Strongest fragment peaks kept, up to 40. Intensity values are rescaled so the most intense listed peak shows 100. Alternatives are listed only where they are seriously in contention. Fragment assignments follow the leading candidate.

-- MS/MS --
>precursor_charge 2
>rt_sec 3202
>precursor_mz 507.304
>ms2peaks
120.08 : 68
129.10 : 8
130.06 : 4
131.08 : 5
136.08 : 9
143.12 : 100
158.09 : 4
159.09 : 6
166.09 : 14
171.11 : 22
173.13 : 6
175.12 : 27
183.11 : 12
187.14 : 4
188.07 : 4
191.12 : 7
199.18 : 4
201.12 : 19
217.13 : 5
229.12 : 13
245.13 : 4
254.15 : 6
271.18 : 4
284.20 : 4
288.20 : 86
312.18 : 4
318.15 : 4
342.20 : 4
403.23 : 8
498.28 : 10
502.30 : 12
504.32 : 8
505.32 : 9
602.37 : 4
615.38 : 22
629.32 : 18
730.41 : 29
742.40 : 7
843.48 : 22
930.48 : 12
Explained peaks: 175.12 [y1], 288.20 [y2], 403.23 [y3], 502.30 [y4], 615.38 [y5], 730.41 [y6], 843.48 [y7], 171.11 [b2], 284.20 [b3], 158.09 [y1-NH3], 271.18 [y2-NH3], 143.12 [a2], 201.12 [int. LD-CO], 229.12 [int. LD], 342.20 [int. ILD]
Peptide call: GILDIVDIR (99%)
Modified residues: none
Chemical formula: C45H80N12O14
Monoisotopic mass: 1012.5917 Da
Intensity explained: 61%
Cleavages seen: 7 of 8
Taxon: Mus musculus
Cleavage: one end was not made by the enzyme
Order not fixed by the main ion series: G1-I2

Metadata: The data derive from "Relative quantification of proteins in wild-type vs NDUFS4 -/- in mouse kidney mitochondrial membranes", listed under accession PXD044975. Taxon: Mus musculus. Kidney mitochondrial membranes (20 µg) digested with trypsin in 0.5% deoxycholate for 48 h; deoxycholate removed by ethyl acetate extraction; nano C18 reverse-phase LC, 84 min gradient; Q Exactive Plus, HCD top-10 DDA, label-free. Sample conditions: material: kidney mitochondrial membranes; genotype: wild type; health: healthy; time: age 4-5 weeks. Cleaved with trypsin. The data were collected using HCD fragmentation.